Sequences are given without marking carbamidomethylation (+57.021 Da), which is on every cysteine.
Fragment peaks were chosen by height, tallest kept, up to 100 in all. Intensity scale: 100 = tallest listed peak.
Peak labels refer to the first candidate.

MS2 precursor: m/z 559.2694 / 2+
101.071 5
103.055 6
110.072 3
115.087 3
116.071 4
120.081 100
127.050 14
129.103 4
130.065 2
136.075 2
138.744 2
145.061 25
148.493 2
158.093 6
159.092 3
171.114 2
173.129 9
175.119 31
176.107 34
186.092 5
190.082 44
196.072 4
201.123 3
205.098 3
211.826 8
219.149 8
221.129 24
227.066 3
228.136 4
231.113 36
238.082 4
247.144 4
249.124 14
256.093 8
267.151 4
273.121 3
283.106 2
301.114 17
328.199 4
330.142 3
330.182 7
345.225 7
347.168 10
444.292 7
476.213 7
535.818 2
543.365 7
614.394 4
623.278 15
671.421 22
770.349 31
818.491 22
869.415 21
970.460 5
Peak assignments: 175.119 y1, 347.168 y3, 476.213 y4, 623.278 y5, 770.349 y6, 869.415 y7, 970.460 y8, 249.124 b2, 158.093 y1-NH3, 273.121 y2-NH3, 330.142 y3-NH3, 231.113 b2-H2O, 330.182 b3-H2O, 221.129 a2, 173.129 int. TV-CO, 201.123 int. TV, 219.149 int. VF-CO, 247.144 int. VF, 120.081 imm(F)
ID: FTVFFEGDR - 99%
PTMs: none; Formula: C53H72N12O15; Mass error: +0.2 ppm; Share of listed intensity explained: 53%; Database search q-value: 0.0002; Source protein: Outer membrane protein assembly factor BamE (bamE, Q0K704); Species: Cupriavidus necator; Observed mass: 1116.524 Da; Order not fixed by the main ion series: G7-D8

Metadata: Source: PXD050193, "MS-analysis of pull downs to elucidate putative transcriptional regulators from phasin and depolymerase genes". The sample material stems from Cupriavidus necator H16. Promoter pull-down assays with crude protein extracts of a Ralstonia eutropha (Cupriavidus necator) H16-derived PHA copolymer-producing strain were used to find putative transcriptional regulators of the phasin gene phaP1 and the depolymerase genes phaZ3 and phaZ5. Extracts came from the growth phase (24 h, basal PHA) and the PHA-accumulation phase (72 h) on canola oil. Conditions of this sample: strain: Re2058/pCB113 (derived from H16); material: promoter pull-down eluate from crude protein extract; medium: mineral salts medium with canola oil and urea; treatment: promoter DNA pull-down. Cleaved with trypsin. The instrument was Q Exactive HF. Fragments with a clear isotope pattern were recalculated as singly charged ions.